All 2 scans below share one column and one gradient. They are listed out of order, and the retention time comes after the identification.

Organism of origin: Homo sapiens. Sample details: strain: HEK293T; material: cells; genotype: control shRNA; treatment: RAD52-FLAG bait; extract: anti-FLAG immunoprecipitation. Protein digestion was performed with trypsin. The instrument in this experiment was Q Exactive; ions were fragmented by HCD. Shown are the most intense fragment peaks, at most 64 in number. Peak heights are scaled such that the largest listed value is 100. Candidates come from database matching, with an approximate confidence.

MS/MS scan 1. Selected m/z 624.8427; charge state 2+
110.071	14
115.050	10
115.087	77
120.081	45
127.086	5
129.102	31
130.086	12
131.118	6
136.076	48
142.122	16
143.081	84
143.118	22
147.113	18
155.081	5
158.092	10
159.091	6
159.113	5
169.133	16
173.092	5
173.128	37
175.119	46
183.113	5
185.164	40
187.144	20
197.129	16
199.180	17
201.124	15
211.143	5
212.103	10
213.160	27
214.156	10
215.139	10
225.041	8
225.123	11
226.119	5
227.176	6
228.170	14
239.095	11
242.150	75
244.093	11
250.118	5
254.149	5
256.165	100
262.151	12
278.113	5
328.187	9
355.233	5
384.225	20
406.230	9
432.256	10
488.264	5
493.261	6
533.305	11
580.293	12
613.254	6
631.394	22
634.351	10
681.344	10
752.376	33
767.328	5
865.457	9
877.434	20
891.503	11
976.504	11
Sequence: [+43.0058]-VIQIATSSSTAK
Reliability: 0.90
Other candidates: none close
Peak labels:
110.071	14	?
115.050	10	?
115.087	77	a1
120.081	45	?
127.086	5	?
129.102	31	y1-H2O
130.086	12	y1-NH3
131.118	6	?
136.076	48	?
142.122	16	?
143.081	84	b1
143.118	22	?
147.113	18	y1
155.081	5	?
158.092	10	?
159.091	6	?
159.113	5	?
169.133	16	?
173.092	5	?
173.128	37	?
175.119	46	?
183.113	5	?
185.164	40	?
187.144	20	?
197.129	16	?
199.180	17	?
201.124	15	y2-NH3
211.143	5	?
212.103	10	?
213.160	27	?
214.156	10	?
215.139	10	?
225.041	8	?
225.123	11	?
226.119	5	?
227.176	6	?
228.170	14	a2
239.095	11	?
242.150	75	?
244.093	11	?
250.118	5	?
254.149	5	?
256.165	100	b2
262.151	12	?
278.113	5	?
328.187	9	?
355.233	5	int. IQI
384.225	20	b3
406.230	9	y4
432.256	10	?
488.264	5	y10-H2O^2+
493.261	6	y5
533.305	11	?
580.293	12	y6
613.254	6	?
631.394	22	?
634.351	10	?
681.344	10	y7
752.376	33	y8
767.328	5	?
865.457	9	y9
877.434	20	?
891.503	11	?
976.504	11	?
Recorded at 53.1 min

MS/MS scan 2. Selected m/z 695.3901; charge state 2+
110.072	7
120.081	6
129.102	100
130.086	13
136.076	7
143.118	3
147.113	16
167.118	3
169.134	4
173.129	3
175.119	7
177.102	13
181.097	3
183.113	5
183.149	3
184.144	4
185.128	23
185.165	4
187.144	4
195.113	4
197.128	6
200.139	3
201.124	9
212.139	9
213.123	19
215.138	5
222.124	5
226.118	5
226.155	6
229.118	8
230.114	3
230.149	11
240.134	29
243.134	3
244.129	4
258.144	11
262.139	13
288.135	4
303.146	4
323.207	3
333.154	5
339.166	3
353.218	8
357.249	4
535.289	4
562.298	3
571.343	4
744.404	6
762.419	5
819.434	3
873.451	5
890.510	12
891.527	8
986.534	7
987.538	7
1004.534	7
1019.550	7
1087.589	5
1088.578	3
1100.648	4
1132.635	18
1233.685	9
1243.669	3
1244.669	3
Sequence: [+57.0215]-VTLEYRPVIDK
Reliability: 0.90
Other candidates: none close
Peak labels:
110.072	7	?
120.081	6	?
129.102	100	a1
130.086	13	y1-NH3
136.076	7	Y immonium
143.118	3	?
147.113	16	y1
167.118	3	?
169.134	4	int. PV-CO
173.129	3	?
175.119	7	?
177.102	13	?
181.097	3	?
183.113	5	?
183.149	3	?
184.144	4	?
185.128	23	?
185.165	4	?
187.144	4	int. TL-CO
195.113	4	?
197.128	6	int. PV
200.139	3	?
201.124	9	int. ID-CO
212.139	9	?
213.123	19	?
215.138	5	int. TL
222.124	5	?
226.118	5	?
226.155	6	?
229.118	8	int. ID
230.114	3	?
230.149	11	a2
240.134	29	b2-H2O
243.134	3	int. LE
244.129	4	y2-H2O
258.144	11	b2
262.139	13	y2
288.135	4	?
303.146	4	?
323.207	3	?
333.154	5	?
339.166	3	?
353.218	8	b3-H2O
357.249	4	?
535.289	4	?
562.298	3	int. LEYR
571.343	4	y5
744.404	6	?
762.419	5	?
819.434	3	b6
873.451	5	?
890.510	12	y7
891.527	8	?
986.534	7	?
987.538	7	?
1004.534	7	?
1019.550	7	y8
1087.589	5	?
1088.578	3	?
1100.648	4	?
1132.635	18	y9
1233.685	9	y10
1243.669	3	b10
1244.669	3	b10 13C
Recorded at 34.8 min